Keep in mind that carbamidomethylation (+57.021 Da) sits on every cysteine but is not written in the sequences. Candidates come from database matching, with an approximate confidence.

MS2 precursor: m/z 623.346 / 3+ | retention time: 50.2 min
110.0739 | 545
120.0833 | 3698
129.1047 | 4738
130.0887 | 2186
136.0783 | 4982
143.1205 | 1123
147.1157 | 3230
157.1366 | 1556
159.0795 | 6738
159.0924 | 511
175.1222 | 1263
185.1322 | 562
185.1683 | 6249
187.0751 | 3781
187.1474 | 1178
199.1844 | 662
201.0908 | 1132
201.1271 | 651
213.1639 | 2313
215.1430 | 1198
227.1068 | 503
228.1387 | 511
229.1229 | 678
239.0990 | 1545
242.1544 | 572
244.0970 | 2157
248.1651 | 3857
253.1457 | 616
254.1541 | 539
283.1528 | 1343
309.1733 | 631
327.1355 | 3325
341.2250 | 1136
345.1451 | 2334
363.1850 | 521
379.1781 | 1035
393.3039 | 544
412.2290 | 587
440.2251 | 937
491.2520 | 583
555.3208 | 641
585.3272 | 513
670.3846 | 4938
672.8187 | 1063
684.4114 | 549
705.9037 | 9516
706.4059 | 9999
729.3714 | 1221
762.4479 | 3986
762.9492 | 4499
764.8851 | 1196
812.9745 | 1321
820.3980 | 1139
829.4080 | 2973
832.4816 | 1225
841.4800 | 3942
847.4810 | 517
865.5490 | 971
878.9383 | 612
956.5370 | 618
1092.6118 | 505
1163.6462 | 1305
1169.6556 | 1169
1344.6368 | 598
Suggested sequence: DAGTIAGLNVLRIIN[+0.9840]EPT (prob. 60%); DAGTIAGLN[+0.9840]VLRIINEPT (prob. 30%)
Marked peaks, taking the likeliest candidate: 159.0795 -> a2; 244.0970 -> b3; 327.1355 -> b4-H2O; 345.1451 -> b4; 585.3272 -> y10++; 670.3846 -> y12++; 705.9037 -> y13++; 706.4059 -> y13++ M+1; 762.4479 -> y14++; 762.9492 -> y14++ M+1; 812.9745 -> y15++; 832.4816 -> y16-H2O++; 841.4800 -> y16++; 956.5370 -> y8; 1163.6462 -> b12-H2O; 1169.6556 -> y10

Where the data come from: organism=Homo sapiens. For these spectra the fragmentation method was HCD.